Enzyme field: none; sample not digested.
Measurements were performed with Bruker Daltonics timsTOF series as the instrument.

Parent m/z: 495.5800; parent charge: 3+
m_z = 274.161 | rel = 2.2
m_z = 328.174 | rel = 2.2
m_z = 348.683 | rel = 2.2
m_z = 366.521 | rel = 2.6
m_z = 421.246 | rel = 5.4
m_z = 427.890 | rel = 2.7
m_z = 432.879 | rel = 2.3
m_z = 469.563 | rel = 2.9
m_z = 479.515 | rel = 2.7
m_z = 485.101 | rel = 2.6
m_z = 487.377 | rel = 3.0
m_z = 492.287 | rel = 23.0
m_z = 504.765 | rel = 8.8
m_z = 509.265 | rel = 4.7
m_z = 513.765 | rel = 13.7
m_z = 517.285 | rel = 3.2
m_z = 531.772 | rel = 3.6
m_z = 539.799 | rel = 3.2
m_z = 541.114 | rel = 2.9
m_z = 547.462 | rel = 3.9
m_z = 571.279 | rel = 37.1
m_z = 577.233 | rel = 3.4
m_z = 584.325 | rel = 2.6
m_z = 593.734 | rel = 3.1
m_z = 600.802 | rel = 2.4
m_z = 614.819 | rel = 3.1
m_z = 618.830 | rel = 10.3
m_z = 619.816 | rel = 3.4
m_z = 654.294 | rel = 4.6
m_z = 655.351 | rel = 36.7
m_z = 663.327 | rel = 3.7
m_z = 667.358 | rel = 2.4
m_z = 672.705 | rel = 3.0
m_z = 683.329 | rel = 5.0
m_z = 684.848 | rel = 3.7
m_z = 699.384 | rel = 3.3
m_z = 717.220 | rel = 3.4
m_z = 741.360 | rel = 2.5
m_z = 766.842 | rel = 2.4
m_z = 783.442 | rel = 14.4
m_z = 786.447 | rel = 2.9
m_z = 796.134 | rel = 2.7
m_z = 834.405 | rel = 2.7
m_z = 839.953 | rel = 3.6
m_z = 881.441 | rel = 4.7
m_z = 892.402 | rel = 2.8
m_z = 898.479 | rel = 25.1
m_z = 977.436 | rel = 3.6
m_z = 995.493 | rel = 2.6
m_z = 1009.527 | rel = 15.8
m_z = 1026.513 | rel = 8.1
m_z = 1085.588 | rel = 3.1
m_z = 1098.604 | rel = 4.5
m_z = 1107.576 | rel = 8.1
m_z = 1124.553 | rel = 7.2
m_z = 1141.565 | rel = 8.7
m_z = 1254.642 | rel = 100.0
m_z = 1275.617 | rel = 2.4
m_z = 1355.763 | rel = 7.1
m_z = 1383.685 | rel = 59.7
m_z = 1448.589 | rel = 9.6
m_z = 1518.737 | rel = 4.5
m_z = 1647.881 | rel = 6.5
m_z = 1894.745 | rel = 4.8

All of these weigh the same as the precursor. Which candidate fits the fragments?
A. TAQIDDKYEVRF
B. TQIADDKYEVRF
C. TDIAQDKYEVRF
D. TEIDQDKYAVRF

Answer D: TEIDQDKYAVRF.

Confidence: 99%
Fragment annotation: y_3 421.246 | y_4 492.287 | y_5 655.351 | y_5(2+) 328.174 | y_6 783.442 | y_7 898.479 | y_8 1026.513 | y_8(2+) 513.765 | y_9 1141.565 | y_9(2+) 571.279 | y_10 1254.642 | y_11 1383.685 | y_7-NH3 881.441 | y_8-NH3 1009.527 | y_8-H2O(2+) 504.765 | y_9-NH3 1124.553 | y_10-H2O(2+) 618.830 | y_11-H2O(2+) 683.329